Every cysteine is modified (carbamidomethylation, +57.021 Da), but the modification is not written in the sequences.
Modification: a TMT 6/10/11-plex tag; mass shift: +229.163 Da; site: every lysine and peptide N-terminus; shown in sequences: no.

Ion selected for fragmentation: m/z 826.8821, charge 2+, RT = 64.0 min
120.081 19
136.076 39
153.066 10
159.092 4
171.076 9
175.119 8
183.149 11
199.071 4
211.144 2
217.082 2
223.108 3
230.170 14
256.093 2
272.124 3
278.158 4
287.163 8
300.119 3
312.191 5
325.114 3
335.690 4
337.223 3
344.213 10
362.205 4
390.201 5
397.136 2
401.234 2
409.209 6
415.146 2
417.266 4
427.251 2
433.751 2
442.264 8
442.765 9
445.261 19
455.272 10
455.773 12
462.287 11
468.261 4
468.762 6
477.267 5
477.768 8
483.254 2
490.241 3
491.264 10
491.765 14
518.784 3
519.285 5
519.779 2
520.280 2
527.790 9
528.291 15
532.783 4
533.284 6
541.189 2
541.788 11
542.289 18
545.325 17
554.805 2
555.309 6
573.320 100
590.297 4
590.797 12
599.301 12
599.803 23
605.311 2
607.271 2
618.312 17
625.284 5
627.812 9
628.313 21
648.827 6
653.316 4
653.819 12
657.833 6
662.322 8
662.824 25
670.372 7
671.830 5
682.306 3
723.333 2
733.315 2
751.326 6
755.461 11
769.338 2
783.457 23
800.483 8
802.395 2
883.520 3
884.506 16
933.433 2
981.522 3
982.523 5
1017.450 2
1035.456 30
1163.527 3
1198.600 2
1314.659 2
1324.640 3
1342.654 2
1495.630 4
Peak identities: y1 +R = 175.12, y3 +WE = 490.24, y8 = 1035.46, b1 +C = 390.20, b3 +LD = 618.31, b5 +PS = 802.40, b6 +M = 933.43, b8 +TE = 1163.53, y8-H2O = 1017.45, a1 = 362.21, W immonium = 159.09, cleaved tag = 230.17
Assignment: CLDPSMTEWER
How sure: probable, 90%
Modified residues: only the fixed ones | Calculated mass: 1651.7537 Da | Matched intensity: 11% | Cleavages seen: 6 of 10 | Order not fixed by the main ion series: L2-D3, P4-S5, T7-E8, W9-E10

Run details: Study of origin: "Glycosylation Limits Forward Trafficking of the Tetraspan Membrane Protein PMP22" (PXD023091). Sample organism: Homo sapiens. The proteins had been digested by trypsin. Fragmentation used: HCD.